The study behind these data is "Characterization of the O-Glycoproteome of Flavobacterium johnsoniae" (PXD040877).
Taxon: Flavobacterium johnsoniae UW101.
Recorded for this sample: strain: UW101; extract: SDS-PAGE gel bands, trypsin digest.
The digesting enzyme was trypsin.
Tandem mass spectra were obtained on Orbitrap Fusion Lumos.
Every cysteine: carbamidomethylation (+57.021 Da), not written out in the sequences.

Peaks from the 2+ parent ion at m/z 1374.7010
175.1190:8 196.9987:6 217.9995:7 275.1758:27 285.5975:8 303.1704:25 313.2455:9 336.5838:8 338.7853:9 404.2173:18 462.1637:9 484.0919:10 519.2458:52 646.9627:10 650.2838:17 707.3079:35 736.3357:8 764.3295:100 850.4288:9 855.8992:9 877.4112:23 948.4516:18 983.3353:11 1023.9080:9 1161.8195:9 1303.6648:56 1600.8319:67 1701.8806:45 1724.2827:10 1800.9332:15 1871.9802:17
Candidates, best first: {"[+26.0157]-YITDMGGIAVTPSIPEVQQEFASLR": "90%"}
Theoretical neutral mass: 2747.3840 Da | Source protein: Ferritin (Fjoh_0690, A5FM49) | Precursor neutral mass: 2747.387 Da | Residues the ladder does not order: Y1-I2, P12-I14, P15-L24
Annotation: y1 +R at 175.1190 | y11 at 1303.6648 | y14 +PSI at 1600.8319 | y15 +T at 1701.8806 | y16 +V at 1800.9332 | y17 +A at 1871.9802 | b2 +[+26.0157]-YI at 303.1704 | b3 +T at 404.2173 | b4 +D at 519.2458 | b5 +M at 650.2838 | b6 +G at 707.3079 | b7 +G at 764.3295 | b8 +I at 877.4112 | b9 +A at 948.4516 | a2 at 275.1758 | a7 at 736.3357